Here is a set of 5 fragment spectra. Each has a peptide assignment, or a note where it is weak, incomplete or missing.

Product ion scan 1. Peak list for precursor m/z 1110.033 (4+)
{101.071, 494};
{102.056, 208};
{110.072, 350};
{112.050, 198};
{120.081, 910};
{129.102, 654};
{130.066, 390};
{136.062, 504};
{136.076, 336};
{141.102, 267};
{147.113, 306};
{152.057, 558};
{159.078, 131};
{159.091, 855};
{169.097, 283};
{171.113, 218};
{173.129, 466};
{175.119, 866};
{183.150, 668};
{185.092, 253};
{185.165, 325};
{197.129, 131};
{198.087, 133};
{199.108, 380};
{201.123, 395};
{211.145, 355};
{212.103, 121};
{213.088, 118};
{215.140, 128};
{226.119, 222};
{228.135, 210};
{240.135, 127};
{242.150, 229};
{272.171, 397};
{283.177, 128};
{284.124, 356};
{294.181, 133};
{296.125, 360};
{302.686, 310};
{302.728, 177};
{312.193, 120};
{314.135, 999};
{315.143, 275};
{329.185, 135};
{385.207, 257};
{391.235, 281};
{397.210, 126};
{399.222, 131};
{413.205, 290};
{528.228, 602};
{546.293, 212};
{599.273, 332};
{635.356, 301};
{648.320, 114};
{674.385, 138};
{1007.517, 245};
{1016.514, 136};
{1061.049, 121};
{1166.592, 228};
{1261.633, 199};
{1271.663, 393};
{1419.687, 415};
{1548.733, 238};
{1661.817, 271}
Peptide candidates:
1) TVQS(ph)PTSTTWQPTDVDAPITSLQGALIESATDEEIKEIER	possible
2) TVQSPTS(ph)TTWQPTDVDAPITSLQGALIESATDEEIKEIER	unlikely
3) TVQSPT(ph)STTWQPTDVDAPITSLQGALIESATDEEIKEIER	unlikely
4) TVQSPTSTT(ph)WQPTDVDAPITSLQGALIESATDEEIKEIER	unlikely
Positional isomers that this scan does not fully resolve.
Precursor neutral mass: 4436.103 Da
Assigned peaks (best match):
{101.071, 494} Imm-Q;
{102.056, 208} Imm-E;
{110.072, 350} n/a;
{112.050, 198} n/a;
{120.081, 910} n/a;
{129.102, 654} n/a;
{130.066, 390} n/a;
{136.062, 504} n/a;
{136.076, 336} n/a;
{141.102, 267} n/a;
{147.113, 306} n/a;
{152.057, 558} n/a;
{159.078, 131} n/a;
{159.091, 855} Imm-W;
{169.097, 283} n/a;
{171.113, 218} n/a;
{173.129, 466} a_2;
{175.119, 866} y_1;
{183.150, 668} n/a;
{185.092, 253} n/a;
{185.165, 325} n/a;
{197.129, 131} n/a;
{198.087, 133} n/a;
{199.108, 380} n/a;
{201.123, 395} b_2;
{211.145, 355} n/a;
{212.103, 121} n/a;
{213.088, 118} n/a;
{215.140, 128} n/a;
{226.119, 222} n/a;
{228.135, 210} n/a;
{240.135, 127} n/a;
{242.150, 229} GAL internal;
{272.171, 397} n/a;
{283.177, 128} n/a;
{284.124, 356} DAP internal;
{294.181, 133} PIT-18 internal;
{296.125, 360} PTD-18 internal;
{302.686, 310} n/a;
{302.728, 177} n/a;
{312.193, 120} PIT internal;
{314.135, 999} PTD internal;
{315.143, 275} n/a;
{329.185, 135} b_3;
{385.207, 257} n/a;
{391.235, 281} n/a;
{397.210, 126} DAPI internal;
{399.222, 131} PITS internal;
{413.205, 290} PTDV internal;
{528.228, 602} PTDVD internal;
{546.293, 212} y_4;
{599.273, 332} n/a;
{635.356, 301} n/a;
{648.320, 114} n/a;
{674.385, 138} y_5;
{1007.517, 245} y_18-17^2+;
{1016.514, 136} n/a;
{1061.049, 121} n/a;
{1166.592, 228} y_21^2+;
{1261.633, 199} y_10;
{1271.663, 393} y_23^2+;
{1419.687, 415} y_12;
{1548.733, 238} y_13;
{1661.817, 271} y_14

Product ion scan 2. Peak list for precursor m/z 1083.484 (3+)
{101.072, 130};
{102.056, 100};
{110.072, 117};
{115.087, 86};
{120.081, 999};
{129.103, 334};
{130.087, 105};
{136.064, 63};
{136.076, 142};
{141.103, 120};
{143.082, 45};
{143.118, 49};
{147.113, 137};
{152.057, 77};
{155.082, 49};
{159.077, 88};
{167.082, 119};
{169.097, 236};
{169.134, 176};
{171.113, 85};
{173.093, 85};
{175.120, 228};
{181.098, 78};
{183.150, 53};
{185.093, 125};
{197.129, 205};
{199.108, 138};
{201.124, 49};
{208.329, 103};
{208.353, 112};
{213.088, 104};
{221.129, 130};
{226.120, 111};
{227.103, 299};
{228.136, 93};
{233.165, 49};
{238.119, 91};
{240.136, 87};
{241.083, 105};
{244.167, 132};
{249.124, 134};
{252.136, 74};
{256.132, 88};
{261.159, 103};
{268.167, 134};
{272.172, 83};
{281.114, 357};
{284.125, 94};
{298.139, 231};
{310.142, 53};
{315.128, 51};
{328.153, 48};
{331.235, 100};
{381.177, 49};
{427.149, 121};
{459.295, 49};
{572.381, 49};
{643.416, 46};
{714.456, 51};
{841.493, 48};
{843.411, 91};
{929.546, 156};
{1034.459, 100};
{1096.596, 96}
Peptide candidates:
1) TFYSSSAFS(ph)PSSETPEATSSGMGSAAALQALK	unlikely
2) TFYSS(ph)SAFSPSSETPEATSSGMGSAAALQALK	unlikely
3) TFYS(ph)SSAFSPSSETPEATSSGMGSAAALQALK	unlikely
4) TFYSSS(ph)AFSPSSETPEATSSGMGSAAALQALK	unlikely
Positional isomers that this scan does not fully resolve.
Precursor neutral mass: 3247.430 Da
Assigned peaks (best match):
{101.072, 130} Imm-Q;
{102.056, 100} Imm-E;
{110.072, 117} n/a;
{115.087, 86} n/a;
{120.081, 999} Imm-F;
{129.103, 334} y_1-18;
{130.087, 105} y_1-17;
{136.064, 63} n/a;
{136.076, 142} Imm-Y;
{141.103, 120} n/a;
{143.082, 45} n/a;
{143.118, 49} n/a;
{147.113, 137} y_1;
{152.057, 77} n/a;
{155.082, 49} n/a;
{159.077, 88} n/a;
{167.082, 119} n/a;
{169.097, 236} n/a;
{169.134, 176} n/a;
{171.113, 85} n/a;
{173.093, 85} n/a;
{175.120, 228} n/a;
{181.098, 78} n/a;
{183.150, 53} n/a;
{185.093, 125} n/a;
{197.129, 205} n/a;
{199.108, 138} n/a;
{201.124, 49} n/a;
{208.329, 103} n/a;
{208.353, 112} n/a;
{213.088, 104} n/a;
{221.129, 130} a_2;
{226.120, 111} n/a;
{227.103, 299} n/a;
{228.136, 93} n/a;
{233.165, 49} n/a;
{238.119, 91} n/a;
{240.136, 87} n/a;
{241.083, 105} n/a;
{244.167, 132} n/a;
{249.124, 134} b_2;
{252.136, 74} n/a;
{256.132, 88} n/a;
{261.159, 103} n/a;
{268.167, 134} n/a;
{272.172, 83} n/a;
{281.114, 357} n/a;
{284.125, 94} n/a;
{298.139, 231} PEA internal;
{310.142, 53} ETP-18 internal;
{315.128, 51} n/a;
{328.153, 48} ETP internal;
{331.235, 100} y_3;
{381.177, 49} n/a;
{427.149, 121} n/a;
{459.295, 49} y_4;
{572.381, 49} y_5;
{643.416, 46} y_6;
{714.456, 51} y_7;
{841.493, 48} n/a;
{843.411, 91} n/a;
{929.546, 156} y_10;
{1034.459, 100} n/a;
{1096.596, 96} n/a

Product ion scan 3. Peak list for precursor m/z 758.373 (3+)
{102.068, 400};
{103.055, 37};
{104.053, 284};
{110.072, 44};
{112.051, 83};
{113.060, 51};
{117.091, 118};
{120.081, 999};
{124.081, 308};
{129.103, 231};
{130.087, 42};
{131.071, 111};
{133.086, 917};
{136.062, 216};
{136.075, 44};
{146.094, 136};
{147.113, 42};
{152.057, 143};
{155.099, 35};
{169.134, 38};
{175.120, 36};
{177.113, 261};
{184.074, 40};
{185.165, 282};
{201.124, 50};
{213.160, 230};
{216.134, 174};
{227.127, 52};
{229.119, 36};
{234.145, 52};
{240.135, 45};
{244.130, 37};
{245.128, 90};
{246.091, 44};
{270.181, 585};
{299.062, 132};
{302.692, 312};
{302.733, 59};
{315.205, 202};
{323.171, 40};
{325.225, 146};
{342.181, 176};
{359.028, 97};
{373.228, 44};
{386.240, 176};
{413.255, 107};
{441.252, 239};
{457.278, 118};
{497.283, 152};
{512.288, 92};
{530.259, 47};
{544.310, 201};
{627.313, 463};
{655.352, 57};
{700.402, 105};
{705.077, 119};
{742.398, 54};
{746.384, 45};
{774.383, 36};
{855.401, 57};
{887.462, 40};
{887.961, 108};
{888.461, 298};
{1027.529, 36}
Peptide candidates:
1) VLGMPPFVADFLMGGVSAAVS(ph)K	probable
Monoisotopic mass: 2272.1037 Da; Explained intensity: 53%; Source protein: ADP,ATP carrier protein (aac, P02723); Precursor neutral mass: 2272.097 Da; Order taken from the database: V1-L2, M4-F7, V8-D10, F11-M13, G14-S21
Assigned peaks:
{102.068, 400} n/a;
{103.055, 37} n/a;
{104.053, 284} Imm-M;
{110.072, 44} n/a;
{112.051, 83} n/a;
{113.060, 51} n/a;
{117.091, 118} n/a;
{120.081, 999} Imm-F;
{124.081, 308} n/a;
{129.103, 231} y_1-18;
{130.087, 42} y_1-17;
{131.071, 111} n/a;
{133.086, 917} n/a;
{136.062, 216} n/a;
{136.075, 44} n/a;
{146.094, 136} n/a;
{147.113, 42} y_1;
{152.057, 143} n/a;
{155.099, 35} n/a;
{169.134, 38} n/a;
{175.120, 36} n/a;
{177.113, 261} n/a;
{184.074, 40} n/a;
{185.165, 282} a_2;
{201.124, 50} n/a;
{213.160, 230} b_2;
{216.134, 174} y_2-98;
{227.127, 52} n/a;
{229.119, 36} n/a;
{234.145, 52} n/a;
{240.135, 45} n/a;
{244.130, 37} GVS internal;
{245.128, 90} n/a;
{246.091, 44} MGG internal;
{270.181, 585} b_3;
{299.062, 132} n/a;
{302.692, 312} n/a;
{302.733, 59} n/a;
{315.205, 202} y_3-98;
{323.171, 40} n/a;
{325.225, 146} n/a;
{342.181, 176} PPF internal;
{359.028, 97} n/a;
{373.228, 44} n/a;
{386.240, 176} y_4-98;
{413.255, 107} n/a;
{441.252, 239} PPFV internal;
{457.278, 118} y_5-98;
{497.283, 152} n/a;
{512.288, 92} PPFVA internal;
{530.259, 47} PFVAD internal;
{544.310, 201} y_6-98;
{627.313, 463} PPFVAD internal;
{655.352, 57} n/a;
{700.402, 105} y_8-98;
{705.077, 119} n/a;
{742.398, 54} b_7;
{746.384, 45} n/a;
{774.383, 36} n/a;
{855.401, 57} y_9;
{887.462, 40} n/a;
{887.961, 108} y_18-98^2+;
{888.461, 298} y_10-98;
{1027.529, 36} b_10

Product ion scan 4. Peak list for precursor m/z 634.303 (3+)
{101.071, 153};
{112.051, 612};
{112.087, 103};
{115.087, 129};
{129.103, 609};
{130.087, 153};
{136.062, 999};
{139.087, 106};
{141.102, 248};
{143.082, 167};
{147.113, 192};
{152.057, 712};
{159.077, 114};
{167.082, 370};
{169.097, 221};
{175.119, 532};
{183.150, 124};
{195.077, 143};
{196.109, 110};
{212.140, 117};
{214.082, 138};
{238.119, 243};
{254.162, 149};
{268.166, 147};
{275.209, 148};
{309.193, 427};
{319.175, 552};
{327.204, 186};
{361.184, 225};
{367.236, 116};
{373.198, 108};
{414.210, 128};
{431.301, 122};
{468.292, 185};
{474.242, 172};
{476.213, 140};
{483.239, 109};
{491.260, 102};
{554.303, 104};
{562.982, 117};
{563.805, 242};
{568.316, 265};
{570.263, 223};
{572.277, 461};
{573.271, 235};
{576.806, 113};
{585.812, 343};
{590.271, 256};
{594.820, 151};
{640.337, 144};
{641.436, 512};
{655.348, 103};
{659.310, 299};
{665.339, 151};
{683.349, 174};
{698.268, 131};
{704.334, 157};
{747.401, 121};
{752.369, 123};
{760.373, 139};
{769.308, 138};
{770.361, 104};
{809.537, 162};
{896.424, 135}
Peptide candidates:
1) RGEAS(ph)SISGS(ph)PAPLGVKK	possible
2) RGEASS(ph)ISGS(ph)PAPLGVKK	unlikely
3) RGEASSIS(ph)GS(ph)PAPLGVKK	unlikely
4) RGEAS(ph)SIS(ph)GSPAPLGVKK	unlikely
Positional isomers that this scan does not fully resolve.
Source protein: Chromodomain helicase (crf6-1, V5IRK0); Precursor neutral mass: 1899.887 Da
Assigned peaks (best match):
{101.071, 153} n/a;
{112.051, 612} n/a;
{112.087, 103} Imm-R-17;
{115.087, 129} n/a;
{129.103, 609} y_1-18;
{130.087, 153} y_1-17;
{136.062, 999} n/a;
{139.087, 106} n/a;
{141.102, 248} n/a;
{143.082, 167} n/a;
{147.113, 192} y_1;
{152.057, 712} n/a;
{159.077, 114} n/a;
{167.082, 370} n/a;
{169.097, 221} n/a;
{175.119, 532} n/a;
{183.150, 124} n/a;
{195.077, 143} n/a;
{196.109, 110} n/a;
{212.140, 117} n/a;
{214.082, 138} n/a;
{238.119, 243} n/a;
{254.162, 149} n/a;
{268.166, 147} n/a;
{275.209, 148} y_2;
{309.193, 427} n/a;
{319.175, 552} n/a;
{327.204, 186} n/a;
{361.184, 225} n/a;
{367.236, 116} n/a;
{373.198, 108} n/a;
{414.210, 128} b_4;
{431.301, 122} y_4;
{468.292, 185} y_10-98^2+;
{474.242, 172} n/a;
{476.213, 140} n/a;
{483.239, 109} b_5-98;
{491.260, 102} n/a;
{554.303, 104} n/a;
{562.982, 117} n/a;
{563.805, 242} n/a;
{568.316, 265} n/a;
{570.263, 223} b_6-98;
{572.277, 461} n/a;
{573.271, 235} n/a;
{576.806, 113} n/a;
{585.812, 343} n/a;
{590.271, 256} n/a;
{594.820, 151} n/a;
{640.337, 144} n/a;
{641.436, 512} y_6;
{655.348, 103} n/a;
{659.310, 299} n/a;
{665.339, 151} n/a;
{683.349, 174} b_7-98;
{698.268, 131} n/a;
{704.334, 157} n/a;
{747.401, 121} n/a;
{752.369, 123} n/a;
{760.373, 139} n/a;
{769.308, 138} n/a;
{770.361, 104} n/a;
{809.537, 162} y_8;
{896.424, 135} n/a

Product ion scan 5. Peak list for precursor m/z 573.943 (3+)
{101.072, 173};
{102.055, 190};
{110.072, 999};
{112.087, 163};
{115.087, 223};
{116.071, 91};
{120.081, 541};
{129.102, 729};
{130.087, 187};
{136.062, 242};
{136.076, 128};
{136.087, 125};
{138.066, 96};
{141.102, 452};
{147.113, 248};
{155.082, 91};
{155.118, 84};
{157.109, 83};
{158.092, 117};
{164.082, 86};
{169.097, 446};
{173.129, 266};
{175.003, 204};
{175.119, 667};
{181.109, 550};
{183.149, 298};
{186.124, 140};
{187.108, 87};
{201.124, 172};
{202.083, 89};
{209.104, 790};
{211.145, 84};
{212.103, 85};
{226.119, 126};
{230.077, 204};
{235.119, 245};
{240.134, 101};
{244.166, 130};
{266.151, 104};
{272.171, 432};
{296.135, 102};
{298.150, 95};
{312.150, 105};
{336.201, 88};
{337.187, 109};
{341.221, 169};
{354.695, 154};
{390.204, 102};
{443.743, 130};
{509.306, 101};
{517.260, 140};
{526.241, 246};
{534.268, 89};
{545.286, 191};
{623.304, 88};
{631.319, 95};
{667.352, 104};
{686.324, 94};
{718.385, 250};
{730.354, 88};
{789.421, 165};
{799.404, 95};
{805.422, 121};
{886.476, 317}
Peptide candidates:
1) TGHFT(ph)PIPAGSSPSKR	probable
Monoisotopic mass: 1718.8141 Da; Explained intensity: 30%; Source protein: H/ACA ribonucleoprotein complex subunit CBF5 (NCU01290, Q1K6T3); Precursor neutral mass: 1718.807 Da; Order taken from the database: T1-H3, F4-I7, G10-K15
Assigned peaks:
{101.072, 173} n/a;
{102.055, 190} n/a;
{110.072, 999} Imm-H;
{112.087, 163} Imm-R-17;
{115.087, 223} n/a;
{116.071, 91} n/a;
{120.081, 541} Imm-F;
{129.102, 729} n/a;
{130.087, 187} n/a;
{136.062, 242} n/a;
{136.076, 128} n/a;
{136.087, 125} n/a;
{138.066, 96} n/a;
{141.102, 452} n/a;
{147.113, 248} n/a;
{155.082, 91} n/a;
{155.118, 84} n/a;
{157.109, 83} y_1-18;
{158.092, 117} y_1-17;
{164.082, 86} n/a;
{169.097, 446} n/a;
{173.129, 266} n/a;
{175.003, 204} n/a;
{175.119, 667} y_1;
{181.109, 550} n/a;
{183.149, 298} n/a;
{186.124, 140} n/a;
{187.108, 87} n/a;
{201.124, 172} n/a;
{202.083, 89} n/a;
{209.104, 790} n/a;
{211.145, 84} n/a;
{212.103, 85} n/a;
{226.119, 126} PAG internal;
{230.077, 204} n/a;
{235.119, 245} n/a;
{240.134, 101} n/a;
{244.166, 130} n/a;
{266.151, 104} n/a;
{272.171, 432} n/a;
{296.135, 102} b_3;
{298.150, 95} n/a;
{312.150, 105} b_6-98^2+;
{336.201, 88} n/a;
{337.187, 109} n/a;
{341.221, 169} n/a;
{354.695, 154} n/a;
{390.204, 102} n/a;
{443.743, 130} y_9^2+;
{509.306, 101} n/a;
{517.260, 140} n/a;
{526.241, 246} b_5-98;
{534.268, 89} n/a;
{545.286, 191} n/a;
{623.304, 88} n/a;
{631.319, 95} n/a;
{667.352, 104} n/a;
{686.324, 94} n/a;
{718.385, 250} y_7;
{730.354, 88} n/a;
{789.421, 165} y_8;
{799.404, 95} n/a;
{805.422, 121} n/a;
{886.476, 317} y_9

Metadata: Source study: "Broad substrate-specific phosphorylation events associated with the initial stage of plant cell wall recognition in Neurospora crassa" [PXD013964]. organism=Neurospora crassa. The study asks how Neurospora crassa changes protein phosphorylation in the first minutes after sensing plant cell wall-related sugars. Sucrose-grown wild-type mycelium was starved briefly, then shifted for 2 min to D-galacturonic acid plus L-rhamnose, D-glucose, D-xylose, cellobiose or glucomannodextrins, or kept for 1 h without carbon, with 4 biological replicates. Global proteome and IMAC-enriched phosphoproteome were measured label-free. The protease used was trypsin. Instrument for these spectra: Q Exactive.